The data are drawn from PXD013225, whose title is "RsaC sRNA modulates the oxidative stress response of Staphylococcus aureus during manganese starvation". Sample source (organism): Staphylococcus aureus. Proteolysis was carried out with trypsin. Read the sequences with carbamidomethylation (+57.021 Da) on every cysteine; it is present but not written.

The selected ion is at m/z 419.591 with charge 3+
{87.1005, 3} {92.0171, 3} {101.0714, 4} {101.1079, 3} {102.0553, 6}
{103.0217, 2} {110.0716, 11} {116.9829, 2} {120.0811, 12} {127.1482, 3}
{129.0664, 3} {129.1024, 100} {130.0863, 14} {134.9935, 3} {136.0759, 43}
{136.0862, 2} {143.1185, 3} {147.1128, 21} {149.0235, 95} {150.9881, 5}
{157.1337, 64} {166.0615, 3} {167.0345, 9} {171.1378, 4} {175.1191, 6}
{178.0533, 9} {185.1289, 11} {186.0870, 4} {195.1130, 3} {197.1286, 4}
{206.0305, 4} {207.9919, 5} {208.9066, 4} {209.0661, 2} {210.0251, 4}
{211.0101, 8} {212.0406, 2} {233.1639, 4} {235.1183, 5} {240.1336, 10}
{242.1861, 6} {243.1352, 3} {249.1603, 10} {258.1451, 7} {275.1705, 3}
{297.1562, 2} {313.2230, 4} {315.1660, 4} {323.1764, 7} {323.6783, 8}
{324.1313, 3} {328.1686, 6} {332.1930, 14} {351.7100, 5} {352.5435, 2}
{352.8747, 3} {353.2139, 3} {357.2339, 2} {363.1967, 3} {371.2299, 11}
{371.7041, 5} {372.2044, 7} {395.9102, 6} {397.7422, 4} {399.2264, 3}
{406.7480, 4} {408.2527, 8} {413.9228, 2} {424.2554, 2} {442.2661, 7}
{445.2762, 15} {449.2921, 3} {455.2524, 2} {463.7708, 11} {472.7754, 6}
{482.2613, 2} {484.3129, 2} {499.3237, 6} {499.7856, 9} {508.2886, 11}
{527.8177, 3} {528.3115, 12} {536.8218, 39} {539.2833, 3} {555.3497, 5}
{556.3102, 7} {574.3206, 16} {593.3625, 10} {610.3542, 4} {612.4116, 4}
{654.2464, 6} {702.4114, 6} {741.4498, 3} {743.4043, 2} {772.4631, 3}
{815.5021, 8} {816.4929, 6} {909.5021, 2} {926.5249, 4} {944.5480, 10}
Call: ALKELKELGQK [0.99]
Formula: C56H101N15O17
Intensity explained: 52%
Protein match: Formate acetyltransferase (pflB, Q99WZ7)
Residues: 225-235
Organism: Staphylococcus aureus
Stretches of unproven order: none
Fragment assignments: 129.1024 = y1-H2O; 157.1337 = a2; 536.8218 = y9^2+; 147.1128 = y1; 574.3206 = y5; 445.2762 = y4; 130.0863 = y1-NH3; 332.1930 = y3; 528.3115 = y9-NH3^2+; 371.2299 = internal LKE; 463.7708 = y8-H2O^2+; 185.1289 = b2; 944.5480 = y8; 593.3625 = y10^2+; 408.2527 = y7^2+; 815.5021 = y7; 442.2661 = b4; 258.1451 = y2-NH3; 556.3102 = y5-H2O; 499.3237 = internal KELK; 472.7754 = y8^2+; 395.9102 = y10^3+; 702.4114 = y6; 102.0553 = Imm-E; 555.3497 = b5; 351.7100 = y6^2+; 926.5249 = y8-H2O; 315.1660 = y3-NH3; 397.7422 = b7-H2O^2+; 313.2230 = b3; 406.7480 = b7^2+; 101.0714 = Imm-Q; 275.1705 = y2; 527.8177 = y9-H2O^2+; 101.1079 = Imm-K; 424.2554 = b4-H2O; 484.3129 = internal LKEL